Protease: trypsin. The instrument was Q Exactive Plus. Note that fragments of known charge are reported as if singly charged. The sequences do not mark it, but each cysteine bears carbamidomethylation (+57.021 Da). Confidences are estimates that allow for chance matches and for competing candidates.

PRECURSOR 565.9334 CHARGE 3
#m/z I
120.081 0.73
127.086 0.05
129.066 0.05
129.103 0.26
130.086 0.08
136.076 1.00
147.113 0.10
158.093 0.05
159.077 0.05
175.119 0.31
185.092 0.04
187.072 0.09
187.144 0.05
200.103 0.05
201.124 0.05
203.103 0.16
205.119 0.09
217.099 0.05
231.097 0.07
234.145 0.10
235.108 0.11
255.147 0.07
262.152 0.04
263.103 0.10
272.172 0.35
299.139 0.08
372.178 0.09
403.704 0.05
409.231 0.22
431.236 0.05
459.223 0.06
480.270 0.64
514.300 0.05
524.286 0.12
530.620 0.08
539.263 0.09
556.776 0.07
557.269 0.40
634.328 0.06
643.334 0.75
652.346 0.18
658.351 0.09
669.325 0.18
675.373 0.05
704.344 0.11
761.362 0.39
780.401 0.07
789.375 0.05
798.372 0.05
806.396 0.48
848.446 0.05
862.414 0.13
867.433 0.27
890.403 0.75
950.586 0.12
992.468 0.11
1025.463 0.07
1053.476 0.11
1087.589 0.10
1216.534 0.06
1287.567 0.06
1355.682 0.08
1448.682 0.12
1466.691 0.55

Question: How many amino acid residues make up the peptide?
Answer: Residues: 14.

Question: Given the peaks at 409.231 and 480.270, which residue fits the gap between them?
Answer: Peak-to-peak difference 71.039; matches alanine (A), residue mass 71.037.

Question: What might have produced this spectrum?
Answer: ERSPSFGEYYAHPR (prob. 99%)

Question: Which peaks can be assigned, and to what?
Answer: 175.119 -> y1; 272.172 -> y2; 409.231 -> y3; 205.119 -> y3++; 480.270 -> y4; 643.334 -> y5; 806.396 -> y6; 403.704 -> y6++; 992.468 -> y8; 557.269 -> b5; 704.344 -> b6; 761.362 -> b7; 890.403 -> b8; 1053.476 -> b9; 1216.534 -> b10; 1287.567 -> b11; 158.093 -> y1-NH3; 255.147 -> y2-NH3; 789.375 -> y6-NH3; 459.223 -> y7-H2O++; 539.263 -> b5-H2O; 372.178 -> b7-H2O++; 862.414 -> a8; 159.077 -> int GE-CO; 185.092 -> int SP; 187.072 -> int GE; 217.099 -> int SF-H2O; 235.108 -> int SF; 120.081 -> immonium F; 136.076 -> immonium Y

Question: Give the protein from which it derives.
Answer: Catalase (DA103_10010, A0A2T4Y1M2), residues 492 to 505; it is shared, with other genes numbering 5.

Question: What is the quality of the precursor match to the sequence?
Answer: The theoretical value, m/z 565.9340, yields a relative error of -1.0 ppm.

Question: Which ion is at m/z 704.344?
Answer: Ion b6 is the peak at m/z 704.344: the first 6 residues (ERSPSF), charge 1+.